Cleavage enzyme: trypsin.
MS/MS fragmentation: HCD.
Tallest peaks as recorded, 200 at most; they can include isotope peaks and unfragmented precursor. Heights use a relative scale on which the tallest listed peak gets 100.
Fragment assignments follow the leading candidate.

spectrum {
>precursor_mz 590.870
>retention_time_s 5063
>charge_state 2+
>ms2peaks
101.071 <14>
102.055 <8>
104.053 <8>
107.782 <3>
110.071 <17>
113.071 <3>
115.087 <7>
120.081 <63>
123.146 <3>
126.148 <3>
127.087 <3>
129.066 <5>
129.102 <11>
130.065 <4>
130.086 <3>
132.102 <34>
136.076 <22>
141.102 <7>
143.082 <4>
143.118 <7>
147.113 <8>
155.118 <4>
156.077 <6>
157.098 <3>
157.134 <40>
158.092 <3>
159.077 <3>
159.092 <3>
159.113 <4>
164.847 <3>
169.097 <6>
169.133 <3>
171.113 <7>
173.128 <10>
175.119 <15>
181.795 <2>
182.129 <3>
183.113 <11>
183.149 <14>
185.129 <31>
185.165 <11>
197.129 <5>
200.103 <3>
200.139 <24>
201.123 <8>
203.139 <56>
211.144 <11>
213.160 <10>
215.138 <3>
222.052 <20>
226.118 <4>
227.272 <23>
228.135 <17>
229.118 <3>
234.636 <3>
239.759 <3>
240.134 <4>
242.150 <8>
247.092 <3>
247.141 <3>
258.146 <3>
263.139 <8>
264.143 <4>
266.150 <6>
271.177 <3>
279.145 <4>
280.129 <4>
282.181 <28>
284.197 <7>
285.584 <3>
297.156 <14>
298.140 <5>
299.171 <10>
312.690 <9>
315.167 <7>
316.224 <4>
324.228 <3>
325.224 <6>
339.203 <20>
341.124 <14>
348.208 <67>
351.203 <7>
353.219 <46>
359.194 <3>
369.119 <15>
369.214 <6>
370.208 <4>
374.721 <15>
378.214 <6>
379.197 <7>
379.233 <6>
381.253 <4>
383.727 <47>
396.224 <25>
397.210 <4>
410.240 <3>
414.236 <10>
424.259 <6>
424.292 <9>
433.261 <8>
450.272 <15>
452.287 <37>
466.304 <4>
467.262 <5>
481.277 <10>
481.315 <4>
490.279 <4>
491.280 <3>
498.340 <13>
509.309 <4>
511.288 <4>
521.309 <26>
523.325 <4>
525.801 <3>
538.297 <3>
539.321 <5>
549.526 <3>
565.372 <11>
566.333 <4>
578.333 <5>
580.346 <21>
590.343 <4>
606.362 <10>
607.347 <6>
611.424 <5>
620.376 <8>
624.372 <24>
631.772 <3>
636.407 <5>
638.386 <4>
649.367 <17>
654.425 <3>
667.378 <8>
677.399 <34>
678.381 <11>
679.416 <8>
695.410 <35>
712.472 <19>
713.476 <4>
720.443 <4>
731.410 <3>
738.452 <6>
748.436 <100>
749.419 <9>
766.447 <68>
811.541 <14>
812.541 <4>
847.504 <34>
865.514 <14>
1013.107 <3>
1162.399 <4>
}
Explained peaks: 748.44: b8-H2O | 766.45: b8 | 203.14: y2 | 353.22: int(PLAA) | 452.29: int(PLAAV) | 695.41: b7 | 847.50: b9-H2O | 132.10: y1 | 677.40: b7-H2O | 185.13: y2-H2O | 282.18: int(PLA) | 396.22: b4-H2O | 200.14: a2 | 624.37: b6 | 228.14: b2 | 297.16: b3-H2O | 865.51: b9 | 101.07: a1 | 678.38: b7-NH3 | 565.37: int(PLAAVL) | 606.36: b6-H2O | 414.24: b4 | 749.42: b8-NH3 | 242.15: int(AAV) | 284.20: int(AVL) | 315.17: b3 | 607.35: b6-NH3 | 738.45: a8 | 298.14: b3-NH3 | 316.22: y3 | 381.25: int(VPLA) | 511.29: b5 | 397.21: b4-NH3
Proposed peptide: QVSVPLAAVLAI 99%
Modifications: none
Chemical formula: C55H97N13O15
Calculated mass: 1179.7227 Da
Backbone bonds with an ion: 10 of 11
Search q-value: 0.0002
Observed mass: 1179.725 Da